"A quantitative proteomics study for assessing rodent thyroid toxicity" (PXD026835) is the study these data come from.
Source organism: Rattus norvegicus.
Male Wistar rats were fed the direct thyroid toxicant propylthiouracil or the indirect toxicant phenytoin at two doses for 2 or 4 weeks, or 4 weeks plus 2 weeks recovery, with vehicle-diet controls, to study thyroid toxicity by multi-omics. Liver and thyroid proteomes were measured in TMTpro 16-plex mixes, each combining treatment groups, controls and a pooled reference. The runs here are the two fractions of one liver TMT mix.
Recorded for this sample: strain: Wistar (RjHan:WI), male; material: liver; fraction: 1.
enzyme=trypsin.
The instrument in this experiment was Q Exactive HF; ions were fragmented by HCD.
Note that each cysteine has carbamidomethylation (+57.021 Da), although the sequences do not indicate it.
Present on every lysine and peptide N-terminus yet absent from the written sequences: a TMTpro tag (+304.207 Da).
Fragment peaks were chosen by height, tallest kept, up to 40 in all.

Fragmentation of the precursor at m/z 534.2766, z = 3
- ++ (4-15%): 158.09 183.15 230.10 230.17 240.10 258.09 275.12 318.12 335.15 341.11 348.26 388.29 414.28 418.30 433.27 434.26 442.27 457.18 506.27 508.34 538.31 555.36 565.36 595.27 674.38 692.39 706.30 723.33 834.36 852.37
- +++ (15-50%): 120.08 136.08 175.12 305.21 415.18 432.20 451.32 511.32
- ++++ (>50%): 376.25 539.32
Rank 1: AYPIEQYPCR
Est. probability: 0.99
Could also be: -
Modified residues: only the fixed ones
Elemental formula: C66[13C]7H110N16[15N]2O20S
Calculated mass: 1599.8040 Da
Matched intensity: 69%
Cleavages seen: 8 of 9
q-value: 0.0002
From protein: Urocanate hydratase (Uroc1, D3ZIC2)
Species: Rattus norvegicus
Measured neutral mass: 1599.808 Da
Order not shown by the fragments: P3-I4
Identified fragments:
| m/z | ion |
|---|---|
| 175.12 | y1+ |
| 335.15 | y2+ |
| 432.20 | y3+ |
| 595.27 | y4+ |
| 723.33 | y5+ |
| 852.37 | y6+ |
| 376.25 | b1+ |
| 539.32 | b2+ |
| 158.09 | y1-NH3+ |
| 318.12 | y2-NH3+ |
| 415.18 | y3-NH3+ |
| 706.30 | y5-NH3+ |
| 834.36 | y6-H2O+ |
| 348.26 | a1+ |
| 511.32 | a2+ |
| 230.10 | int PC-CO |
| 258.09 | int PC |
| 136.08 | imm. Y |
| 305.21 | whole tag |